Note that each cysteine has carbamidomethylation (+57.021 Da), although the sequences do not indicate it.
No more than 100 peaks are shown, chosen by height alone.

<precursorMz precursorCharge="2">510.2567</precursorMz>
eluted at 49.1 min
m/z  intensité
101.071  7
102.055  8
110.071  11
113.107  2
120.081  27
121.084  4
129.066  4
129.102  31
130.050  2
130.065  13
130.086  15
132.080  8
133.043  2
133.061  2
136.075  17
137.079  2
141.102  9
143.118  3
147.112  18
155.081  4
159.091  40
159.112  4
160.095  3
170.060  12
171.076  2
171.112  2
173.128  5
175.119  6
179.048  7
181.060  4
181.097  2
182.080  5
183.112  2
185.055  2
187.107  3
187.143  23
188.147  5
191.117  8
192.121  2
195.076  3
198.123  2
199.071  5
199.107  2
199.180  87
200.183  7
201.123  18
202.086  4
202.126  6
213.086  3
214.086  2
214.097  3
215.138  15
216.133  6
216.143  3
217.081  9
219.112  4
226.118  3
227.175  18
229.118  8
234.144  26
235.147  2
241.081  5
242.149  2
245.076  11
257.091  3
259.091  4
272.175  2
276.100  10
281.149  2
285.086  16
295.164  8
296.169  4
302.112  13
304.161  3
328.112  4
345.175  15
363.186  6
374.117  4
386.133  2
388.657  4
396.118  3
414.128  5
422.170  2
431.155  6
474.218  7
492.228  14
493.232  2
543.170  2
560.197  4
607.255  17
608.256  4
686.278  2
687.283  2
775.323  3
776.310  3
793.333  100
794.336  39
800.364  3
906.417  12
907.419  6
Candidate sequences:
1) IIWDEESK, 99%
PTMs: none; Formula: C46H70N10O16; Monoisotopic mass: 1018.4971 Da; Matched intensity: 60%; Bonds covered: 7 of 7; Neutral mass: 1018.499 Da; Residues the ladder does not order: none
Peak identities:
| m/z | ion |
|---|---|
| 147.112 | y1 |
| 234.144 | y2 |
| 363.186 | y3 |
| 492.228 | y4 |
| 607.255 | y5 |
| 793.333 | y6 |
| 906.417 | y7 |
| 227.175 | b2 |
| 129.102 | y1-H2O |
| 130.086 | y1-NH3 |
| 216.133 | y2-H2O |
| 345.175 | y3-H2O |
| 474.218 | y4-H2O |
| 775.323 | y6-H2O |
| 776.310 | y6-NH3 |
| 388.657 | y6-NH3^2 |
| 199.180 | a2 |
| 199.071 | int(ES-H2O) |
| 217.081 | int(ES) |
| 241.081 | int(EE-H2O) |
| 245.076 | int(DE) |
| 259.091 | int(EE) |
| 302.112 | int(WD) |
| 374.117 | int(DEE) |
| 431.155 | int(WDE) |
| 560.197 | int(WDEE) |
| 102.055 | imm E |
| 159.091 | imm W |
| 160.095 | imm W isotope |
| 200.183 | a2 isotope |
| 235.147 | y2 isotope |
| 493.232 | y4 isotope |
| 608.256 | y5 isotope |
| 794.336 | y6 isotope |
| 907.419 | y7 isotope |

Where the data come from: Source organism: Brugia malayi. Worm lysis in SDS/DTT, FASP trypsin digestion, optional Fbs1-GYR N-glycopeptide enrichment, PNGase F deglycosylation in 18O water; nanoLC C18 (Aurora 25 cm) 180 min gradient, Q Exactive, top-10 stepped-energy HCD, technical triplicates. Experimental condition: material: microfilariae; time: microfilariae; treatment: PNGase F deglycosylation in 18O water; extract: total tryptic peptides (no enrichment). Proteolysis was carried out with trypsin. Recorded with HCD fragmentation (instrument: Q Exactive).